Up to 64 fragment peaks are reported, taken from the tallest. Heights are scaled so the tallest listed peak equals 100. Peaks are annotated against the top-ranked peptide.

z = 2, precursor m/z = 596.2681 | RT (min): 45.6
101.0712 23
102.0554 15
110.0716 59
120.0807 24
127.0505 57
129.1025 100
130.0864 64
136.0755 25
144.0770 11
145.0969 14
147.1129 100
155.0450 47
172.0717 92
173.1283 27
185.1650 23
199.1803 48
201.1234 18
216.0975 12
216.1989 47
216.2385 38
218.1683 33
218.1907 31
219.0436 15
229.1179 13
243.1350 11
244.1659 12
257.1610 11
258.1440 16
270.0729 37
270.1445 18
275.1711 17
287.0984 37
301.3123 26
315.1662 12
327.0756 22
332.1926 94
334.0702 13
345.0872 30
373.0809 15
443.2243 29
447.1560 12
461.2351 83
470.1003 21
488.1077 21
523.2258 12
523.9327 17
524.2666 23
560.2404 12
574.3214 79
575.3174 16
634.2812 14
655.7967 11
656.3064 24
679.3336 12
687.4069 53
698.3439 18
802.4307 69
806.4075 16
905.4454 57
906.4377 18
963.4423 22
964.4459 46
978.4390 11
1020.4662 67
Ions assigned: 147.11 is y1+ +K, 275.17 is y2+ +Q, 332.19 is y3+ +G, 461.24 is y4+ +E, 574.32 is y5+ +L, 687.41 is y6+ +L, 802.43 is y7+ +D, 905.45 is y8+ +C, 1020.47 is y9+ +D, 172.07 is b2+ +GN, 287.10 is b3+ +D, 129.10 is y1-H2O+, 130.09 is y1-NH3+, 257.16 is y2-H2O+, 258.14 is y2-NH3+, 315.17 is y3-NH3+, 443.22 is y4-H2O+, 155.05 is b2-NH3+, 270.07 is b3-NH3+, 373.08 is b4-NH3+, 488.11 is b5-NH3+, 144.08 is a2+, 201.12 is int. DL-CO, 219.04 is int. DC, 229.12 is int. DL, 243.14 is int. LE, 334.07 is int. DCD, 447.16 is int. DCDL, 101.07 is Imm-Q, 102.06 is Imm-E
Top candidate: GNDCDLLEGQK 99%
Theoretical neutral mass: 1190.5238 Da
Mass error: -1.8 ppm
Bond coverage: 9 of 10
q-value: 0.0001
Protein's organism: Mus musculus
Observed mass: 1190.522 Da

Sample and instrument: The specimen is from Mus musculus. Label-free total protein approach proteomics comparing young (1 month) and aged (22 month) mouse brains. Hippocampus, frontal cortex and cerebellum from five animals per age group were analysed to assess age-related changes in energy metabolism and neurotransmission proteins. Sample conditions: strain: C57BL/10J; extract: SDS lysate, MED FASP LysC and trypsin digest. The protein sample was treated with trypsin for digestion. Instrument: Q Exactive HF, HCD.